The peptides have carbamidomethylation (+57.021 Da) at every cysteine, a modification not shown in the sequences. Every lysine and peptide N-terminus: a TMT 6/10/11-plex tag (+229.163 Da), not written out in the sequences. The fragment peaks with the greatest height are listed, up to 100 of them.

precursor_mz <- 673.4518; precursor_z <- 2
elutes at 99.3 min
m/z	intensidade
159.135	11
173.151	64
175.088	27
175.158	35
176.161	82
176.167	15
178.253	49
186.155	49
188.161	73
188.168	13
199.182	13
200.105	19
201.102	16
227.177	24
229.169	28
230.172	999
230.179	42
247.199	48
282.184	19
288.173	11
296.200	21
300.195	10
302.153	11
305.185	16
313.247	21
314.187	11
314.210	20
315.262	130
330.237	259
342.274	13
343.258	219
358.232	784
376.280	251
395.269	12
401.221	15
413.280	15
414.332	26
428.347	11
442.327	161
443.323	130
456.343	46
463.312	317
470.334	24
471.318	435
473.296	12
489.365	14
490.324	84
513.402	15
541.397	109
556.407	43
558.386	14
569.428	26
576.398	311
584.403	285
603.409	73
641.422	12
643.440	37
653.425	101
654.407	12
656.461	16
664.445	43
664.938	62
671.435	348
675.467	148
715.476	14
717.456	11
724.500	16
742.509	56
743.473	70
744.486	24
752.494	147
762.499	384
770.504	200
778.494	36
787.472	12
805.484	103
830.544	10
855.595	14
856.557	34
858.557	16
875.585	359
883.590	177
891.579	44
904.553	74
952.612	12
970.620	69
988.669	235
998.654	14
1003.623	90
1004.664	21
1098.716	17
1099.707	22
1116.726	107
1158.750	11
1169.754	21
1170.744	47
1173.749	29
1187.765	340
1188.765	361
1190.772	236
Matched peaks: 199.182 is IL-CO internal, 227.177 is IL internal, 230.172 is tag ion, 282.184 is LSV-H2O internal, 296.200 is ILS-H2O internal, 300.195 is LSV internal, 314.210 is ILS internal, 330.237 is a(1), 358.232 is b(1), 376.280 is y(1), 413.280 is ILSV internal, 443.323 is a(2), 463.312 is y(2), 471.318 is b(2), 556.407 is a(3), 558.386 is y(3)-H2O, 576.398 is y(3), 584.403 is b(3), 643.440 is a(4), 653.425 is b(4)-H2O, 654.407 is b(4)-NH3, 664.445 is p-H2O^2, 664.938 is p-NH3^2, 671.435 is b(4), 675.467 is y(4), 742.509 is a(5), 744.486 is y(5)-H2O, 752.494 is b(5)-H2O, 762.499 is y(5), 770.504 is b(5), 855.595 is a(6), 858.557 is y(6)-NH3, 875.585 is y(6), 883.590 is b(6), 952.612 is b(7)-H2O, 970.620 is b(7), 988.669 is y(7)
Possible identities:
1. QILSVLSK (confidence 99%)
PTMs: only the fixed ones | Formula: C56[13C]8H114N12[15N]2O16 | Calculated monoisotopic mass: 1344.8746 Da | Backbone bonds with an ion: 7 of 7 | Organism: Desulfitobacterium hafniense | Precursor neutral mass: 1344.889 Da | Residues the ladder does not order: none
Further peaks fit a co-eluting peptide: LILSTTLK (2+), giving 456.343 is b(2), 489.365 is y(2), 569.428 is b(3), 656.461 is b(4), 778.494 is y(5), 891.579 is y(6), 1004.664 is y(7)

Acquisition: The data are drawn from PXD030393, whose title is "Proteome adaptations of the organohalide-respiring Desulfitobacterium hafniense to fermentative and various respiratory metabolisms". Sample organism: Desulfitobacterium hafniense DCB-2. Sample conditions: strain: DCB-2; material: cells; extract: OFF-Gel peptide fraction; fraction: 12. Proteins were subjected to digestion with trypsin. Mass spectrometer: Orbitrap Fusion Lumos. Fragmentation method: HCD.